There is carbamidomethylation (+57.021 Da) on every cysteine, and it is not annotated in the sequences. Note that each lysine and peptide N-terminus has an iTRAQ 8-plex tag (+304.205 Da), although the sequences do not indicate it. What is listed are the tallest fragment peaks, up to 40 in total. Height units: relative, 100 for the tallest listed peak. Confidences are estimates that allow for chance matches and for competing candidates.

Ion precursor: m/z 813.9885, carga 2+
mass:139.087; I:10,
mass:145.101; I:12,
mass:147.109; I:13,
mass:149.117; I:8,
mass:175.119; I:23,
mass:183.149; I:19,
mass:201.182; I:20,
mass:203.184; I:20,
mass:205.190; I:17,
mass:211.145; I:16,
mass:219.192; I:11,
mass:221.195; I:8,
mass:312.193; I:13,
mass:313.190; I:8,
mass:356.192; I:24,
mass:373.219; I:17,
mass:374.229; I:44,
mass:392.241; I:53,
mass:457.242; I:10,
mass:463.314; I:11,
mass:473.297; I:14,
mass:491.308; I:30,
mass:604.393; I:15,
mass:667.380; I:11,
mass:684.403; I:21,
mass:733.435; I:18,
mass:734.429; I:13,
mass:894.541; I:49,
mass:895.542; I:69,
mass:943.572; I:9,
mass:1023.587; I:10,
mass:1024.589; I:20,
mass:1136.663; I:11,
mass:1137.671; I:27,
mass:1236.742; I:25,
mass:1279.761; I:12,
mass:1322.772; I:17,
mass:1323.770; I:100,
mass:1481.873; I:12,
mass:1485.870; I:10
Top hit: SVIEPLPITPTR (near certain, 99%)
Formula: C67[13C]7H127N18[15N]O21 | Error: -2.1 ppm | Matched intensity: 47% | Backbone bonds with an ion: 7 of 11 | Neutral mass: 1625.962 Da | Residues the ladder does not order: P5-L6, P7-T9, P10-T11
Peaks accounted for: y1 at 175.119, int. PL-CO at 183.149, int. PL at 211.145, int. PIT at 312.193, y3-NH3 at 356.192, y3 at 373.219, b1 at 392.241, y4-NH3 at 457.242, a2 at 463.314, b2-H2O at 473.297, b2 at 491.308, b3 at 604.393, y6-NH3 at 667.380, y6 at 684.403, b4 at 733.435, y8 at 894.541, b6 at 943.572, y9 at 1023.587, y10 at 1136.663, b9-H2O at 1236.742

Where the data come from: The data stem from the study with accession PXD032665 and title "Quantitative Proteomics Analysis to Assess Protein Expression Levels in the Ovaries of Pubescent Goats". Sample source (organism): Capra hircus. Sample conditions: strain: Anhui white goat; material: ovary; itraq mix: prepubertal and pubertal ovaries. The protease here was trypsin. The peptides were measured on Q Exactive HF.